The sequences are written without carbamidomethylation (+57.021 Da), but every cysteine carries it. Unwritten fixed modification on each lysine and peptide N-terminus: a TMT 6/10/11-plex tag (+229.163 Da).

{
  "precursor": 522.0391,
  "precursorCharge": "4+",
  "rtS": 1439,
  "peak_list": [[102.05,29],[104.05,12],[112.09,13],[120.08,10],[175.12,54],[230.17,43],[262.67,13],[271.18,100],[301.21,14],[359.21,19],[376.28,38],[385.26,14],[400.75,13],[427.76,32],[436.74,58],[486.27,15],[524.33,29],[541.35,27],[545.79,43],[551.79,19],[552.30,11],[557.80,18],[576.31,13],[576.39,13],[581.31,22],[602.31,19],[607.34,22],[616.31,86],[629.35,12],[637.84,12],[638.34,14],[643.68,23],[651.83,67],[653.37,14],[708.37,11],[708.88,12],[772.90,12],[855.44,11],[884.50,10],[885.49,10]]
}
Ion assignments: 102.05 [Imm-E] | 104.05 [Imm-M] | 112.09 [Imm-R-NH3] | 175.12 [y1] | 230.17 [intact tag] | 262.67 [y4-NH3++] | 271.18 [y4++] | 359.21 [b1] | 427.76 [y7++] | 436.74 [b5++] | 486.27 [b6++] | 524.33 [y4-NH3] | 541.35 [y4] | 551.79 [b7++] | 557.80 [y9++] | 576.31 [y14+++] | 607.34 [y10++] | 616.31 [b8++] | 651.83 [b9++] | 653.37 [y5-NH3] | 708.37 [b10++] | 708.88 [b10++ M+1] | 772.90 [b11++] | 855.44 [b5-NH3]
Match: ELREDVMEAIEPLRR
Estimated confidence: confident, 99%
Theoretical neutral mass: 2084.1251 Da | Share of listed intensity explained: 72% | Cleavages seen: 9 of 14 | Protein: Isoleucine--tRNA ligase (ileS, A0A3T1CEP5) | Position in protein: 851-865 | Protein's organism: Qipengyuania flava | Precursor neutral mass: 2084.127 Da

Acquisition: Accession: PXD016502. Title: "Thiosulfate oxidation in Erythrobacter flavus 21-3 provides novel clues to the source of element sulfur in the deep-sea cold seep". The sample was obtained from Qipengyuania flava. The sample: strain: 21-3; genome: CP032228; material: cells; genotype: wild type; medium: 2216E marine broth in artificial seawater. The protease here was trypsin. Fragmentation was carried out by HCD, with Q Exactive Plus as the instrument.